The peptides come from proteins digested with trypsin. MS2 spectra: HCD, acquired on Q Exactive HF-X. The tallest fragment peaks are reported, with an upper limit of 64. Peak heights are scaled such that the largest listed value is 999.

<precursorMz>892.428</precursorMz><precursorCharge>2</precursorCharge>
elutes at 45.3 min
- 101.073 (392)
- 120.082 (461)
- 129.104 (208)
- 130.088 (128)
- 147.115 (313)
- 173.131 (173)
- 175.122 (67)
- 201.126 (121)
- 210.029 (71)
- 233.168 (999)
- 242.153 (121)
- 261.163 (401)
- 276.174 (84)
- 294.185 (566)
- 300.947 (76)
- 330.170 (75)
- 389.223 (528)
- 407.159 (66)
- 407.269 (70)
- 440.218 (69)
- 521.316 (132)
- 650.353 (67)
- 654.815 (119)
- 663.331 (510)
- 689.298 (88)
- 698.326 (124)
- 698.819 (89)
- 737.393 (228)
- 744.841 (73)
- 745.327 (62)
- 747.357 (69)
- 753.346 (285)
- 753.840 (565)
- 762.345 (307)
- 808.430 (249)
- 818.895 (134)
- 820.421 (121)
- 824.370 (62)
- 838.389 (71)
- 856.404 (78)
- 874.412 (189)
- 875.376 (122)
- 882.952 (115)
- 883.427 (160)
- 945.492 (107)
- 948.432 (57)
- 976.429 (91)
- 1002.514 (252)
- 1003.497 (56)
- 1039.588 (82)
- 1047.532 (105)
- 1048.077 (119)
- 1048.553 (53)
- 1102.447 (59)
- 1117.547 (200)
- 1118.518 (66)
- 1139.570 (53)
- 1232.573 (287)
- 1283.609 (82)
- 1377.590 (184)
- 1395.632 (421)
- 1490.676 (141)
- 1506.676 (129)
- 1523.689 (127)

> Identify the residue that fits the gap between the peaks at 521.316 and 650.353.
The match is glutamate (E): gap 129.037, residue mass 129.043.

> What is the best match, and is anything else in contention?
FIQYDDGHASENIFK
Certainty: confident, 99%

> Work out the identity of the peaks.
y1 147.115, y2 294.185, y3 407.269, y4 521.316, y5 650.353, y6 737.393, y7 808.430, y8 945.492, y9 1002.514, y10 1117.547, y11 1232.573, y12 1395.632, y12(2+) 698.326, y13 1523.689, y13(2+) 762.345, y14(2+) 818.895, b2 261.163, b3 389.223, b8 976.429, b12 1377.590, b12(2+) 689.298, b13 1490.676, y1-18 129.104, y1-17 130.088, y2-18 276.174, y13-17 1506.676, y13-18(2+) 753.346, y13-17(2+) 753.840, a2 233.168, a8 948.432, p-18(2+) 883.427, int. IQ 242.153, int. QYD 407.159, Imm-Q 101.073, Imm-F 120.082